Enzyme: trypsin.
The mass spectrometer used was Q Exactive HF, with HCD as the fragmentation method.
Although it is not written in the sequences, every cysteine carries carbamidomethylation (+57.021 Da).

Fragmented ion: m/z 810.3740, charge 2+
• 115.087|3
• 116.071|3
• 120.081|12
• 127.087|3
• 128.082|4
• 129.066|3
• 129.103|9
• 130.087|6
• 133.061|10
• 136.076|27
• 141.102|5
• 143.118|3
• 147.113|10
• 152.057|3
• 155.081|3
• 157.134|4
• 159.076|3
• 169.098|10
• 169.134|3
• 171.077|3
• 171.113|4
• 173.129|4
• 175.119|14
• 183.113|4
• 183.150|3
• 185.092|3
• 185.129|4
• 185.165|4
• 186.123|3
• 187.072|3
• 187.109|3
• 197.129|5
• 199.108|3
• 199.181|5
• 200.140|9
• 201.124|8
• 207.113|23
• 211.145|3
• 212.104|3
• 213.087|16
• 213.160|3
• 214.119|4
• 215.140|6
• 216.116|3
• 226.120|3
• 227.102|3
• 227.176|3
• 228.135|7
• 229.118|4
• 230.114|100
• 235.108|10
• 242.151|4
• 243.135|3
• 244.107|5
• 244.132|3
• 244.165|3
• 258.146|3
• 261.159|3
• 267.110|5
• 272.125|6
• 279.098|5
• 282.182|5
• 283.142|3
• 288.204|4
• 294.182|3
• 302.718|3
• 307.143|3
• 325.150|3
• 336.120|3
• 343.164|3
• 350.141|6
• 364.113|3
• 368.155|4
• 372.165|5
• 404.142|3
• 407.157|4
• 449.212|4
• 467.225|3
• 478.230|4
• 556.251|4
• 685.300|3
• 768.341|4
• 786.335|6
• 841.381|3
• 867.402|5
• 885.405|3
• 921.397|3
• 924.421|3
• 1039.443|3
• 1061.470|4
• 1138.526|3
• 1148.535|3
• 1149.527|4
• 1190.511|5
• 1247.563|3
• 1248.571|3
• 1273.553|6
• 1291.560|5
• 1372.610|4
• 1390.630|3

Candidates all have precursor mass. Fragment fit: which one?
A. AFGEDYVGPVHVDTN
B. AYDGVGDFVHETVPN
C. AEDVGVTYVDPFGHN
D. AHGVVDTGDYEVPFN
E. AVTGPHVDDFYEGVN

B fits best.

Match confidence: 0.99
Marked peaks: 120.081 (Imm-F); 133.061 (y1); 136.076 (Imm-Y); 169.134 (int(VP-CO)); 173.129 (int(TV-CO)); 183.113 (int(TV-H2O)); 197.129 (int(VP)); 201.124 (int(TV)); 207.113 (a2); 212.104 (y2-H2O); 213.087 (y2-NH3); 214.119 (int(GVG)); 230.114 (y2); 235.108 (b2); 267.110 (int(HE)); 272.125 (int(DGV)); 279.098 (int(YD)); 336.120 (int(YDG)); 368.155 (int(HET)); 407.157 (b4); 467.225 (int(VHET)); 924.421 (b9); 1061.470 (b10); 1190.511 (b11); 1273.553 (b12-H2O); 1291.560 (b12); 1372.610 (b13-H2O); 1390.630 (b13)